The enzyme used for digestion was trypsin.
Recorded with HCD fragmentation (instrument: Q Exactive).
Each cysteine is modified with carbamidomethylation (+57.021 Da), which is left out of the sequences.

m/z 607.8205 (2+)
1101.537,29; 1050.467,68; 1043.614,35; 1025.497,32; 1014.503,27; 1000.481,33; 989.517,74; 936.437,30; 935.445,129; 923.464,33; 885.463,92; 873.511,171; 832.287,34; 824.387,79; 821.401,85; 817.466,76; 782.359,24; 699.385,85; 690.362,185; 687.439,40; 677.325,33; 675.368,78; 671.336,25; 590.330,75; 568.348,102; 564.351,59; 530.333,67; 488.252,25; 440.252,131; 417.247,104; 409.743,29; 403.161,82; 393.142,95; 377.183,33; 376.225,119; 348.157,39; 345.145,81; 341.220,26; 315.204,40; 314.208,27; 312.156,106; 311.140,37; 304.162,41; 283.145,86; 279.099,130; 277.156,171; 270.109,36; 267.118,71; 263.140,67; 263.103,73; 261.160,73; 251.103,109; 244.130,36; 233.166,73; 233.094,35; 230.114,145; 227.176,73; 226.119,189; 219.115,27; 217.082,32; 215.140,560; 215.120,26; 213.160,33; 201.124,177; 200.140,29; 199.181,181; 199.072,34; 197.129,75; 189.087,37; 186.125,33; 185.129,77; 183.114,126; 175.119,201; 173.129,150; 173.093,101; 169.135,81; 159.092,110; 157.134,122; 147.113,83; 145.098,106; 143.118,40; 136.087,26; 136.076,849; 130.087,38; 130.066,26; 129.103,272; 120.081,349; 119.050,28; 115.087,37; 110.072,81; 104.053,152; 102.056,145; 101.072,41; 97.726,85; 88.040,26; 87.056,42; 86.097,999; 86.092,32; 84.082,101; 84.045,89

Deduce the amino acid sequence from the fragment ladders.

For precursor m/z 607.8205 and charge 2+: neutral mass 1213.626 Da.

y series, reading in from the C-terminus, initial value water plus a proton (19.018):
y2 215.140: +196.122 = perhaps P + V (order unknown)
y4 440.252: +225.112 = perhaps P + Q (order unknown)
y5 568.348: +128.096 = K
y6 699.385: +131.037 = M
y7 885.463: +186.078 = W
y8 1014.503: +129.040 = E
y9 1101.537: +87.034 = S
Remainder from the last y ion to MH+: 113.10 = L/I

b ions in order from the N-terminus, measured from a proton (1.007):
b2 201.124: +200.117 = perhaps L/I + S, or T + V (order unknown)
b? 1000.481: +799.357 = an unread stretch
Last b -> MH+ - H2O (whole peptide): 196.14 = an unread stretch

That gives LSEWMK[225.112 Da][196.122 Da]; these steps do not settle the rest. L stands for leucine or isoleucine, which have the same mass.

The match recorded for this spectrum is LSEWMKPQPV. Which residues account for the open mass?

PQ weighs 225.111, for the gap of 225.112.
PV weighs 196.121, for the gap of 196.122.
Calculated mass 1213.617 Da; observed 1213.626 Da.

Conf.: 99%
Fragment assignments: 84.045 [E-H2O immonium]; 84.082 [K-NH3 immonium]; 86.097 [L/I immonium]; 101.072 [Q immonium]; 102.056 [E immonium]; 104.053 [M immonium]; 159.092 [W immonium]; 173.129 [a2]; 183.114 [b2-H2O]; 197.129 [y2-H2O]; 201.124 [b2]; 215.140 [y2]; 312.156 [b3-H2O]; 403.161 [int. SEW]; 440.252 [y4]; 568.348 [y5]; 699.385 [y6]; 885.463 [y7]; 1000.481 [b8]; 1014.503 [y8]; 1101.537 [y9]